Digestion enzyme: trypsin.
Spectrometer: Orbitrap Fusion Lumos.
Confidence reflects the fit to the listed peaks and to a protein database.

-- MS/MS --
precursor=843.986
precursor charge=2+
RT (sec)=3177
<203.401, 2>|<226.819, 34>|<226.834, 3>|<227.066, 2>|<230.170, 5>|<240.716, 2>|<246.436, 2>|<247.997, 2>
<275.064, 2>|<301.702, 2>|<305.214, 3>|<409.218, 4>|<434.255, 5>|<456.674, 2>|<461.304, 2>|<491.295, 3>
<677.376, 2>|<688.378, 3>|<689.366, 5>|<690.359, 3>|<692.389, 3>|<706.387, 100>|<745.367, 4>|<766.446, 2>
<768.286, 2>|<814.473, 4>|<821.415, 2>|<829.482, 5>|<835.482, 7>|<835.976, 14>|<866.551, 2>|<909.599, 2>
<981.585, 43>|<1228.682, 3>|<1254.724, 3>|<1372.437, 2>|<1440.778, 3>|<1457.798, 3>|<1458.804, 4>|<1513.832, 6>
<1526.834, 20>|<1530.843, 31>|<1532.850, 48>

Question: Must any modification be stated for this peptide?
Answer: Yes. The peptide carries the following: a TMTpro tag on the N-terminus and a TMTpro tag on K2.

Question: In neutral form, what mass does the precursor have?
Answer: Subtract 1.00728 from the m/z and multiply the result by 2: 1685.957 Da.

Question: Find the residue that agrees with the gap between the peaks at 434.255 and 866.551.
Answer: The difference is 432.296, which corresponds to lysine (K) with a TMTpro tag, residue mass 432.302.

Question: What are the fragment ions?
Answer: 409.218 y3 +SFR, 706.387 y6 +PSL, 821.415 y7 +D, 434.255 b1 +[TMTpro]-E, 866.551 b2 +K[TMTpro], 981.585 b3 +D, 688.378 y6-H2O, 689.366 y6-NH3, 305.214 whole tag

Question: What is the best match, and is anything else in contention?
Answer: [TMTpro]-EK[TMTpro]DPSLSFR
Chance of being right: 90%